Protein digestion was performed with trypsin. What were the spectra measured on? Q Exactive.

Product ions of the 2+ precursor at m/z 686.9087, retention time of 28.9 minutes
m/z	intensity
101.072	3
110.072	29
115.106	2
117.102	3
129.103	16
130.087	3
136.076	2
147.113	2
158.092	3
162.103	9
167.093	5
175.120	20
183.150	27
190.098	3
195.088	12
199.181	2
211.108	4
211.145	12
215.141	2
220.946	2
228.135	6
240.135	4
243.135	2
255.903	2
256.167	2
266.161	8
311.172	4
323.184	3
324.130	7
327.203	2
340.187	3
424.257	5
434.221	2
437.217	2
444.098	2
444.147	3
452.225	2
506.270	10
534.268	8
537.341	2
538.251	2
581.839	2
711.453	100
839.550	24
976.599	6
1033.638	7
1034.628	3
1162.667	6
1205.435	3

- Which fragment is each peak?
  175.120 = y1 +R | 711.453 = y7 | 839.550 = y8 +K | 976.599 = y9 +H | 1033.638 = y10 +G | 1162.667 = y11 +E | 581.839 = y11++ | 211.145 = b2 +PI | 340.187 = b3 +E | 534.268 = b5 +GH | 158.092 = y1-NH3 | 183.150 = a2 | 506.270 = a5 | 167.093 = internal GH-CO | 195.088 = internal GH | 215.141 = internal IE-CO | 240.135 = internal PAA | 243.135 = internal IE | 256.167 = internal AAL | 266.161 = internal HK | 311.172 = internal PAAA | 323.184 = internal GHK | 324.130 = internal EGH | 327.203 = internal AAAL | 424.257 = internal PAAAL | 437.217 = internal IEGH | 452.225 = internal EGHK | 537.341 = internal PAAALL | 110.072 = Imm-H

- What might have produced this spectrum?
  PIEGHKPAAALLR, 99%